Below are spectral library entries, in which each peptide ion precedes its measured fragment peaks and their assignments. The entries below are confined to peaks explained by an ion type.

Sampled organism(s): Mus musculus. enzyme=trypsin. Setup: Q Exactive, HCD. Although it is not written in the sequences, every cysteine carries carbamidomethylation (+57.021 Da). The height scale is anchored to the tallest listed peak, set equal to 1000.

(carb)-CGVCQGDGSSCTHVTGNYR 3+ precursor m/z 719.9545
610.2949  1000 [y5] / 261.0647  952 [b2] / 755.8211  900 [y14++]
811.3391  729 [y15-NH3++] / 204.0435  669 [b1] / 899.8682  651 [y16++]
133.0430  595 [immonium C(cam)] / 709.3623  521 [y6] / 176.0488  428 [a1]
669.7972  423 [y12++] / 317.1269  359 [GVC internal] / 891.3528  338 [y16-NH3++]
332.1382  323 [a3] / 509.2464  305 [y4] / 977.9074  305 [y18++]
846.4257  294 [y7] / 1510.6278  294 [y14] / 360.1332  281 [b3]
289.0964  264 [CQ internal] / 947.4691  230 [y8] / 1338.5828  218 [y12]
810.8452  190 [y15-H2O++] / 597.7691  175 [y10++] / 1194.5336  167 [y10]
727.3140  158 [y13++] / 890.8577  157 [y16-H2O++] / 1107.5049  147 [y9]
461.1436  140 [CQGD internal] / 175.1188  131 [y1] / 423.7139  76 [y7++]
554.2586  71 [y9++] / 819.8502  71 [y15++] / 641.7850  69 [y11++ iso1]
338.1848  49 [y2] / 641.2799  46 [y11++]
Estimated confidence: 90%